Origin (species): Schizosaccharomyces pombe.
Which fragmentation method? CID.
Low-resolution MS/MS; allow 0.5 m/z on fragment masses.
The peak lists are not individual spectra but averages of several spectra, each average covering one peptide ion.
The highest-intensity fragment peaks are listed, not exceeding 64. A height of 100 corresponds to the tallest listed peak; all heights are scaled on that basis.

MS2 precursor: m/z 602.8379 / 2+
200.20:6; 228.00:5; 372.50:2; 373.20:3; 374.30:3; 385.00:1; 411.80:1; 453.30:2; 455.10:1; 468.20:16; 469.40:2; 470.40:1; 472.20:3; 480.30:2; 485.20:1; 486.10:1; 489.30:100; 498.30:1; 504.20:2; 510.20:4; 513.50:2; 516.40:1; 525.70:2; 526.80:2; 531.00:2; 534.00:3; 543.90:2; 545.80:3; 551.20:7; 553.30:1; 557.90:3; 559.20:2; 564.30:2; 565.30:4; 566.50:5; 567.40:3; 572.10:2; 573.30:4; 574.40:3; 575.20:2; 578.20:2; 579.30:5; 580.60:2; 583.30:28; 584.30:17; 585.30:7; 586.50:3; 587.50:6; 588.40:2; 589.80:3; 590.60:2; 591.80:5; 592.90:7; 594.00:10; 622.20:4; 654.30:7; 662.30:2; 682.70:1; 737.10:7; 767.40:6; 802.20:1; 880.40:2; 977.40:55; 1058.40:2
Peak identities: 468.20 -> y_4+, 583.30 -> y_5+, 654.30 -> y_6+, 767.40 -> y_7+, 977.40 -> y_9+, 489.30 -> y_9++, 545.80 -> y_10++, 228.00 -> b_2+, 551.20 -> b_5+, 622.20 -> b_6+, 737.10 -> b_7+, 565.30 -> y_5-H2O+, 594.00 -> parent-H2O++, 469.40 -> y_4+ iso1
Matches:
1) NIPLLADPSHK (prob. 0.99)
Formula: C54H89N15O16
Intensity explained: 63%
Backbone bonds with an ion: 6 of 10